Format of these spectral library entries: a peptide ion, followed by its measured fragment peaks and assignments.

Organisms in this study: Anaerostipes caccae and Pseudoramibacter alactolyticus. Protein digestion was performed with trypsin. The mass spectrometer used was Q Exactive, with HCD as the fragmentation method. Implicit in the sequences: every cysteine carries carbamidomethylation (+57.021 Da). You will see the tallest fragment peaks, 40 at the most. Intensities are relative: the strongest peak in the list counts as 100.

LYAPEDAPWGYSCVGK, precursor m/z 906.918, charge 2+
129.10 28 y1-18
136.08 38 imm Y
147.11 18 y1
149.79 10
171.08 11
198.86 13
203.32 15
204.13 13 y2
207.11 17
227.10 15 int PE
249.16 42 a2
258.14 15
266.91 15
277.15 33 b2
288.51 13
342.13 44 int PED
413.17 34 int APED
646.91 19
648.29 19
671.31 21 b6-18
733.33 53 y13^2
770.36 30 y7
956.45 18
1011.49 19
1053.49 100 y9
1124.52 22 y10
1239.55 23 y11
1465.65 48 y13
1466.69 21
1536.64 22
Probability correct: 99%

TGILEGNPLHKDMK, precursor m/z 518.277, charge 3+
110.07 74 imm H
120.08 74
129.10 100 y1-18
130.09 38 y1-17
131.08 26 a2
136.08 39
143.12 36
147.11 48 y1
156.08 33
159.08 33 b2
171.11 22
173.09 20
175.12 39
199.18 16
200.14 26
201.09 20
215.14 27
221.13 50
243.13 30
249.12 35
272.16 29 b3
278.15 70 y2
488.78 35
509.30 22
520.27 24 y9^2
562.32 26
584.79 17 y10^2
641.33 29 y11^2
658.33 32 y5
735.34 15
737.33 18
750.47 16
768.38 17
790.42 16
849.42 45
868.47 53 y7
899.41 16
976.56 29
978.46 33
1039.54 26 y9
Probability correct: 99%

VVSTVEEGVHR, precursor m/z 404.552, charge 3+
84.04 18 imm E-18
84.08 74
86.10 71
101.07 8
102.06 11 imm E
104.05 9
110.07 21 imm H
116.07 18
117.07 8
119.08 7
129.10 86
130.09 22
136.08 13
143.08 13
147.11 29
161.09 20 int ST-28
169.06 11
171.08 12 int ST-18
171.15 100 a2
173.13 27 int TV-28
175.12 34 y1
183.11 8 int TV-18
186.09 14
189.09 22 int ST
199.14 21 b2
201.12 24 int TV
229.12 9 int VE
270.14 25
312.18 15 y2
468.27 34 y4
484.30 8
507.26 11 y9^2
579.27 11
580.27 28
581.27 8
597.31 41 y5
661.27 9
708.34 8 y6-18
726.35 65 y6
825.42 36 y7
Probability correct: 99%

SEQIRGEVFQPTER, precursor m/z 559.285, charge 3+
120.08 47 imm F
129.10 32
136.08 11
143.12 7
147.11 6
175.12 18 y1
189.09 17 a2
201.12 6
217.08 15 b2
244.17 10
251.63 11 y4^2
276.13 6 int FQ
311.17 8
405.21 8 y3
502.26 100 y4
527.80 8
544.28 7
584.32 8
613.29 13 y5-17
630.32 18 y5
649.34 6
649.84 7
666.36 12 y11^2
691.34 9
721.87 10 y12-17^2
730.39 31 y12^2
749.39 6
762.38 12
772.40 9 a7
777.39 18 y6
800.39 34 b7
813.45 7
860.42 6
871.47 11
877.45 9
899.46 43 b8
958.52 6
1018.54 10 a9
1046.53 29 b9
1174.60 7 b10
Probability correct: 99%